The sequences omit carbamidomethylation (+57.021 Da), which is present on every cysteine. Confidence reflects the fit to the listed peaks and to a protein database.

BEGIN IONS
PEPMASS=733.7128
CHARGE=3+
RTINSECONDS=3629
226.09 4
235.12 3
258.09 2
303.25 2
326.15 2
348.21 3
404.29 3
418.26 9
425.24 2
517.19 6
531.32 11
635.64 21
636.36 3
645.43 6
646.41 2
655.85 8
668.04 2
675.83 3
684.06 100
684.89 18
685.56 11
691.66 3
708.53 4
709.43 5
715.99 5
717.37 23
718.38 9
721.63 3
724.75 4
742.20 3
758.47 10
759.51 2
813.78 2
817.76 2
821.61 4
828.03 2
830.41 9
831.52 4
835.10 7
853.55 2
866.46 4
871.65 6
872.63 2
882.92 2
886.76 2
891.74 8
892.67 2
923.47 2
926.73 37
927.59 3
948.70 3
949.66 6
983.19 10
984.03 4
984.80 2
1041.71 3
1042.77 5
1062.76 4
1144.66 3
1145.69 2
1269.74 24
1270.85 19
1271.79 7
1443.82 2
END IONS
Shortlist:
  SFLPKPPQEMDVIWLNER | 99%
Formula: C101H155N25O28S
Monoisotopic mass: 2198.1194 Da
Intensity explained: 36%
Bonds covered: 8 of 17
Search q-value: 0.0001
Observed mass: 2198.117 Da
Residues the ladder does not order: S1-F2, P4-D11, E17-R18
Peak annotations: 235.12 is b2, 348.21 is b3, 418.26 is y3, 531.32 is y4, 635.64 is b11^2+, 655.85 is y16^3+, 685.56 is b12^2+, 717.37 is y5, 718.38 is y5 isotope, 830.41 is y6, 831.52 is y6 isotope, 835.10 is b14^2+, 891.74 is b15^2+, 926.73 is y15^2+, 948.70 is b16^2+, 983.19 is y16^2+

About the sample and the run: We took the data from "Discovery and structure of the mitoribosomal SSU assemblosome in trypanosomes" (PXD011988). Sample source (organism): Trypanosoma brucei brucei TREU927. Affinity-purified small subunit assembly intermediate of the Trypanosoma brucei mitochondrial ribosome was analysed by LC-MS/MS to inventory mitoribosomal proteins and maturation factors. The inventory supported a cryo-EM structure. No comparison groups are designed. Protease: trypsin. Instrument = LTQ Orbitrap Elite. The fragment scans are low resolution (about ±0.5 m/z).